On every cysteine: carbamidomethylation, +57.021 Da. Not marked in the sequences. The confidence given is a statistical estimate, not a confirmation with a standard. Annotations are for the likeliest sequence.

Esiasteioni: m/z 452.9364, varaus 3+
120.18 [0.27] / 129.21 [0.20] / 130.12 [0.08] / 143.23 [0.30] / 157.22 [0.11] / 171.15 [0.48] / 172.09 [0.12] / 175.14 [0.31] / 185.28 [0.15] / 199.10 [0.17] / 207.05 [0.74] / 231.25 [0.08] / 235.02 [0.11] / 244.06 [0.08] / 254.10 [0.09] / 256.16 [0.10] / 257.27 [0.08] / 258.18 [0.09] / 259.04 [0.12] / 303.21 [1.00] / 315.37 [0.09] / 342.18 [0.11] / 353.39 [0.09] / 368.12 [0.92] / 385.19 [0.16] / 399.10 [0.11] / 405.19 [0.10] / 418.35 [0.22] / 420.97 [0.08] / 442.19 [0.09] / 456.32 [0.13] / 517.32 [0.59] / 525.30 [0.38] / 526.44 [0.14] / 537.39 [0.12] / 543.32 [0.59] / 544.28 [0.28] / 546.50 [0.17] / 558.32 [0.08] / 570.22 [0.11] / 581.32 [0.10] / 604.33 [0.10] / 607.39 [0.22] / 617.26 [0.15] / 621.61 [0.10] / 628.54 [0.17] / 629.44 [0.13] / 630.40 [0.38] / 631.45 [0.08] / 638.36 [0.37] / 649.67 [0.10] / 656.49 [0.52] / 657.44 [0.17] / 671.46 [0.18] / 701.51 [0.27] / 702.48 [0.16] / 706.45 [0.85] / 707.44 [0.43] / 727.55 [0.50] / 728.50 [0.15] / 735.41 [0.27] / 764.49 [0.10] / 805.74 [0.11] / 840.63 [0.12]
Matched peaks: 175.14 -> y(1) +R; 303.21 -> y(2) +K; 418.35 -> y(3) +D; 517.32 -> y(4) +V; 630.40 -> y(5) +I; 701.51 -> y(6) +A; 385.19 -> b(3) +RID; 456.32 -> b(4) +A; 543.32 -> b(5) +S; 656.49 -> b(6) +L; 727.55 -> b(7) +A; 420.97 -> b(8)²⁺ +I; 525.30 -> b(5)-H2O; 638.36 -> b(6)-H2O; 526.44 -> b(5)-H2O+i; 631.45 -> y(5)+i; 657.44 -> b(6)+i; 728.50 -> b(7)+i
Peptide candidates:
1) RIDASLAIVDKR (99%)
Mods: none
Chemical formula: C58H105N19O18
Monoisotopic mass: 1355.7885 Da
Explained intensity: 40%
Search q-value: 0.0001
Residues the ladder does not order: R1-D3

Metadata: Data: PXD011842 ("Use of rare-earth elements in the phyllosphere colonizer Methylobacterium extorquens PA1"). Sample: Methylorubrum extorquens PA1. Sample details: strain: PA1; material: bacterial cells. Proteins were subjected to digestion with trypsin. Precursors were fragmented using HCD; instrument: Orbitrap Fusion. MS2 resolution: low (0.5 m/z tolerance).